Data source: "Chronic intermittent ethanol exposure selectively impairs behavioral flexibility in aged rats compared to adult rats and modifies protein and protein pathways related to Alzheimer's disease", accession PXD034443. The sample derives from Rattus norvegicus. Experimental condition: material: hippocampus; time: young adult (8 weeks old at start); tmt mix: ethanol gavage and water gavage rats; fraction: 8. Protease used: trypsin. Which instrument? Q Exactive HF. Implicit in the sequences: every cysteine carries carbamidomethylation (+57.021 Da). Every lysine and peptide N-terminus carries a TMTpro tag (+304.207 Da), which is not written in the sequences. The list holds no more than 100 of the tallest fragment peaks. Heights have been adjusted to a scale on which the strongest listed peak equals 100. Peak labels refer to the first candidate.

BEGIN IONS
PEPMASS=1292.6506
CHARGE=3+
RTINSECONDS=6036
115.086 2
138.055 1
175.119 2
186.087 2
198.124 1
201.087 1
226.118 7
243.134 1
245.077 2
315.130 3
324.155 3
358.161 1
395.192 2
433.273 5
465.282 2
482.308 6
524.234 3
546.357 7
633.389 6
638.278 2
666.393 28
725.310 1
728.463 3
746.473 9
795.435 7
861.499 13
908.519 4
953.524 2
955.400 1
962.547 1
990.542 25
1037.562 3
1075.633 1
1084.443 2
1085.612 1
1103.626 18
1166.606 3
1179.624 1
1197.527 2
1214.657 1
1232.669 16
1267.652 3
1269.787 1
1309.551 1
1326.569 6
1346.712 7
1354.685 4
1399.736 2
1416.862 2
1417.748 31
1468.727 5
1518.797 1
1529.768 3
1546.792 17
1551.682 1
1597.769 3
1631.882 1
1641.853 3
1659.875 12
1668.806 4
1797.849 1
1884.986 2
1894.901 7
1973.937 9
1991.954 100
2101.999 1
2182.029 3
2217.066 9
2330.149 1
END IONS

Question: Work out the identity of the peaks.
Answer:
175.119: y1
186.087: int NA
198.124: int PQ-CO
201.087: int AE
226.118: int PQ
243.134: int EL
245.077: int DE
315.130: int ENA
324.155: int PPE
358.161: int IDE
395.192: int PPEA
433.273: b1
465.282: y4-NH3
482.308: y4
524.234: int PPEAE
546.357: b2
633.389: b3
638.278: int PPEAEN
666.393: y6
728.463: b4-H2O
746.473: b4
795.435: y7
861.499: b5
908.519: y8
962.547: a6
990.542: b6
1037.562: y9
1075.633: a7
1085.612: b7-H2O
1103.626: b7
1166.606: y10
1214.657: b8-H2O
1232.669: b8
1267.652: y11
1346.712: b9
1354.685: y12
1399.736: b10-H2O
1417.748: b10
1468.727: y13
1518.797: a11
1529.768: b11-NH3
1546.792: b11
1597.769: y14
1631.882: a12
1641.853: b12-H2O
1659.875: b12
1668.806: y15
1797.849: y16
1884.986: b14
1894.901: y17
1973.937: y18-H2O
1991.954: y18
2101.999: y19-H2O
2217.066: y20
2330.149: y21

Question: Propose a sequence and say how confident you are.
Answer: {"QISIDELENAELPQPPEAENSTEELEPSPPLR": 0.99}

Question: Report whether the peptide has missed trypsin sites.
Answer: Missed cleavages: none.

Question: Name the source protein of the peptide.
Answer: Isoform 3 of Inositol 1,4,5-trisphosphate-gated calcium channel ITPR1 (Itpr1, P29994-3), residues 1693 to 1724; number of other genes with the same peptide: 1.

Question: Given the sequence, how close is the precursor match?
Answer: The mass error is +0.4 ppm, as the calculated m/z is 1292.6501.

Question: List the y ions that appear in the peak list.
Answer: y1, y4, y6, y7, y8, y9, y10, y11, y12, y13, y14, y15, y16, y17, y18, y20 and y21.